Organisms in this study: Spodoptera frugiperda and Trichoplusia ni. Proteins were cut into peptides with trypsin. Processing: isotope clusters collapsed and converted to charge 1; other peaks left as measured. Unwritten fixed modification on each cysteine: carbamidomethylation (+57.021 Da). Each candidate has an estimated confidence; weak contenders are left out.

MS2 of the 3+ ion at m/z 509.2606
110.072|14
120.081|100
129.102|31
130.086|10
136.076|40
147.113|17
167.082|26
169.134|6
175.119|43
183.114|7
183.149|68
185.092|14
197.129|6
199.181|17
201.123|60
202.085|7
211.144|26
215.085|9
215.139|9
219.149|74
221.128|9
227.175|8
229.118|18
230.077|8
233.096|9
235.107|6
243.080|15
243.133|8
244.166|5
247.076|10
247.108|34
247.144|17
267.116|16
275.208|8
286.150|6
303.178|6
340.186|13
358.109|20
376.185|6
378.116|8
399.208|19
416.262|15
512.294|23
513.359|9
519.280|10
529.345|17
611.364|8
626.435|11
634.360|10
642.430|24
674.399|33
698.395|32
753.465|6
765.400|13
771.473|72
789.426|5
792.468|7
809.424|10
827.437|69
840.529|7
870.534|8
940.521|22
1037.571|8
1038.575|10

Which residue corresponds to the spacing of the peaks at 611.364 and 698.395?
Measured gap 87.031 versus residue mass 87.032: a match to serine (S).

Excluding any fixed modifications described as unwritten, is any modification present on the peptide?
No.

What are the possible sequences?
1. EMDIPIESVISHR: almost certain

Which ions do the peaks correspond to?
- 827.44: y7
- 175.12: y1
- 698.40: y6
- 512.29: y4
- 940.52: y8
- 358.11: b3-H2O
- 399.21: y3
- 243.08: b2-H2O
- 110.07: immonium H
- 340.19: int PIE
- 809.42: y7-H2O
- 1038.58: y9 iso1
- 233.10: a2
- 1037.57: y9
- 611.36: y5

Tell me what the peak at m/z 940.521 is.
mz=940.521; ion=y8; description=the last 8 residues (IESVISHR), charge 1+

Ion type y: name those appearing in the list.
y1, y3, y4, y5, y6, y7, y8 and y9.

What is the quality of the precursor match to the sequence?
That is an error of -0.4 ppm, since the calculated m/z is 509.2608.

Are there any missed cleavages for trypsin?
Zero missed sites.